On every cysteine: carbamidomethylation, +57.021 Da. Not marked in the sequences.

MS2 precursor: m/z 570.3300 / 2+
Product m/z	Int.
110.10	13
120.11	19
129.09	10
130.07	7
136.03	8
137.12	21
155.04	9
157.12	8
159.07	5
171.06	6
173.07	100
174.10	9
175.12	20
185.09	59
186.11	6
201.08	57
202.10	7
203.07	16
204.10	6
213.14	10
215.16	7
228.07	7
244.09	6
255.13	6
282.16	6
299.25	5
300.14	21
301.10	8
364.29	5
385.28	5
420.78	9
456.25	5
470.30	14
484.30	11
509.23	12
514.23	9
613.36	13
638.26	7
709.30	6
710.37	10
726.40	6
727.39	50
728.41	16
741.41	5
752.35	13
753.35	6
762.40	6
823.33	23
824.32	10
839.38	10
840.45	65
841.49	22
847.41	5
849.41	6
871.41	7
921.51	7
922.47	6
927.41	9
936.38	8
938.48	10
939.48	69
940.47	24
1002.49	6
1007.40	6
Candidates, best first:
1. SIVLNEYK(+8.01)R(+10.01) - 0.99
Modified residues: a heavy SILAC label on K8 and a heavy SILAC label on R9; Molecular formula: C38[13C]12H84N8[15N]6O15; Theoretical neutral mass: 1138.6465 Da; Precursor error: -0.9 ppm; Explained intensity: 67%; Species: Homo sapiens; Precursor neutral mass: 1138.645 Da; Order not shown by the fragments: S1-I2, Y7-K8
Annotation: 136.03 (Imm-Y), 173.07 (a2), 185.09 (y1), 201.08 (b2), 282.16 (b3-H2O), 300.14 (b3), 364.29 (y5++), 385.28 (a4), 420.78 (y6++), 470.30 (y7++), 484.30 (y3), 509.23 (b5-H2O), 613.36 (y4), 638.26 (b6-H2O), 709.30 (y5-H2O), 710.37 (y5-NH3), 727.39 (y5), 728.41 (y5 iso1), 823.33 (y6-NH3), 824.32 (y6-NH3 iso1), 840.45 (y6), 841.49 (y6 iso1), 921.51 (y7-H2O), 938.48 (b8-NH3), 939.48 (y7), 940.47 (y7 iso1)

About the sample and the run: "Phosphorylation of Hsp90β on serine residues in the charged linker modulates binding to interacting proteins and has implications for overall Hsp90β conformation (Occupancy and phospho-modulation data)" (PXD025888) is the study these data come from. In terms of species, the sample is from Homo sapiens. Mass spectrometer used: Orbitrap Fusion. The fragment scans are low resolution (about ±0.5 m/z).